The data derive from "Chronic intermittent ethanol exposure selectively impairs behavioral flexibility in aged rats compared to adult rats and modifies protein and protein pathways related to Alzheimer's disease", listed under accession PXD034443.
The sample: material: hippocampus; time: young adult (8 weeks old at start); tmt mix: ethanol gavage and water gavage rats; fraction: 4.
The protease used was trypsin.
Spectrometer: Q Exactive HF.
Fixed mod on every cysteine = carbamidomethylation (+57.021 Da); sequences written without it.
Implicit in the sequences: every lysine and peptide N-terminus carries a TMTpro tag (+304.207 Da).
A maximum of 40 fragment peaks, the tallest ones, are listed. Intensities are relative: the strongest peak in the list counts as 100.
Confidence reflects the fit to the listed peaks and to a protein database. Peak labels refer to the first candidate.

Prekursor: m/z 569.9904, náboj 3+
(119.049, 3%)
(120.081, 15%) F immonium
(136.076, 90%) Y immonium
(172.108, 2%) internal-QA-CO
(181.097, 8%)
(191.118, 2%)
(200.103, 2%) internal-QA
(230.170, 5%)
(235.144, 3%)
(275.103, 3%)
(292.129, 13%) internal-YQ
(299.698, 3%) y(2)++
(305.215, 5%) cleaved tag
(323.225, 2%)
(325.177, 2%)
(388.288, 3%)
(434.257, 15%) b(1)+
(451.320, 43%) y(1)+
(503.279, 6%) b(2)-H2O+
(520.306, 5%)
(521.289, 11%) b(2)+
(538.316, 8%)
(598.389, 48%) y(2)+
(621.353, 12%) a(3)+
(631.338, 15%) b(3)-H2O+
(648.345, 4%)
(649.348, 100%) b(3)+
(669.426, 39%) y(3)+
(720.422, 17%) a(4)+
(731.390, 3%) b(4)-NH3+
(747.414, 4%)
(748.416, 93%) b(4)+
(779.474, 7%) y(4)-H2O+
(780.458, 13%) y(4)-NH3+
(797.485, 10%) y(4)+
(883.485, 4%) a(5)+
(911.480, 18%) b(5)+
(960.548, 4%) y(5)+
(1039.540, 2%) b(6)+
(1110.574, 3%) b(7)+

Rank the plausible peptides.
ESQVYQAFK
P(correct): 99%

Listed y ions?
y1, y2, y3, y4 and y5.

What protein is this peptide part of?
Succinate--CoA ligase [GDP-forming] subunit beta, mitochondrial (Suclg2, A0A8I6AHY6), residues 349 to 357.